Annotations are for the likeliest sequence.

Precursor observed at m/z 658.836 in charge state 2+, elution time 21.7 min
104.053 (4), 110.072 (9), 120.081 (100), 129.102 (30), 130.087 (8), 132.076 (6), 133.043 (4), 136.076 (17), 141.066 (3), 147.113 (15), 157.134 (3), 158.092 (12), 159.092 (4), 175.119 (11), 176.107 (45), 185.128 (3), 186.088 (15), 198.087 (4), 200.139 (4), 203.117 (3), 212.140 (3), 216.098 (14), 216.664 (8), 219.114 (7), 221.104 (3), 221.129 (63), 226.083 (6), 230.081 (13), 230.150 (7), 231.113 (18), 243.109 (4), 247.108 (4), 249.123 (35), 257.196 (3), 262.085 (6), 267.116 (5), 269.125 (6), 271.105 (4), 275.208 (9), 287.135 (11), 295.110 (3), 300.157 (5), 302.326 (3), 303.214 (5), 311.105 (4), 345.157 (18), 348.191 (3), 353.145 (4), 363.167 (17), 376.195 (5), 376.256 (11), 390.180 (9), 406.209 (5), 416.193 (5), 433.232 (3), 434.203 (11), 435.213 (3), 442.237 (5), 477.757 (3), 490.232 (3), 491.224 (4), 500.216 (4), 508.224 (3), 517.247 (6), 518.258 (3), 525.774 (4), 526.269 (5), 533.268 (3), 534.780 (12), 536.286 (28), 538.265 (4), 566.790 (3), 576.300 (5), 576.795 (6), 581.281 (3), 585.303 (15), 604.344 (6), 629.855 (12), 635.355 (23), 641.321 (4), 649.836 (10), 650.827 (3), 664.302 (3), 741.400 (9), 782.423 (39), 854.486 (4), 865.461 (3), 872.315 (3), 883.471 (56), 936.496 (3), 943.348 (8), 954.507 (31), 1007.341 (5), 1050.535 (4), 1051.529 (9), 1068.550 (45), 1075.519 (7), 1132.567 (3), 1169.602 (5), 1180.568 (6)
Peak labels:
y1 +K: 147.113
y2 +K: 275.208
y3 +T: 376.256
y4 +C[Carbamidomethyl]: 536.286
y5 +V: 635.355
y6 +F: 782.423
y7 +T: 883.471
y7²⁺: 442.237
y8 +A: 954.507
y8²⁺: 477.757
y9 +N: 1068.550
y9²⁺: 534.780
y10 +T: 1169.602
y10²⁺: 585.303
b2 +FT: 249.123
b3 +N: 363.167
b4 +A: 434.203
y1-H2O: 129.102
y1-NH3: 130.087
y2-H2O: 257.196
y7-H2O: 865.461
y7-H2O²⁺: 433.232
y8-H2O: 936.496
y9-H2O: 1050.535
y9-NH3: 1051.529
y9-H2O²⁺: 525.774
y9-NH3²⁺: 526.269
y10-H2O²⁺: 576.300
y10-NH3²⁺: 576.795
b2-H2O: 231.113
b3-H2O: 345.157
b4-H2O: 416.193
a2: 221.129
a4: 406.209
p-H2O²⁺: 649.836
int(NA-CO): 158.092
int(NA): 186.088
int(TN-H2O): 198.087
int(TK-H2O): 212.140
int(TN): 216.098
int(TK): 230.150
int(C[Carbamidomethyl]T): 262.085
int(TNA-H2O): 269.125
int(TNA): 287.135
int(TFV): 348.191
int(C[Carbamidomethyl]TK): 390.180
int(TFVC[Carbamidomethyl]): 508.224
immonium F: 120.081
immonium C(cam): 133.043
Proposed peptide: FTNATFVC[Carbamidomethyl]TKK, probability 99%
Mods: carbamidomethylation on C8; Chemical formula: C59H93N15O17S; Backbone bonds with an ion: 10 of 10; From protein: A-type flavoprotein lateral transfer candidate (QR46_4521, A0A132NN50); Measured neutral mass: 1315.657 Da; Order taken from the database: none

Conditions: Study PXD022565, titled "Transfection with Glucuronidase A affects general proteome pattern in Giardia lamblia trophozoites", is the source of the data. Species sampled: Giardia duodenalis assemblage B. Sample details: strain: WBC6; material: trophozoites; genotype: wild type (untransfected); medium: modified TYI-S-33. Enzyme used for proteolysis: trypsin. Mass spectrometer Q Exactive HF, fragmentation HCD.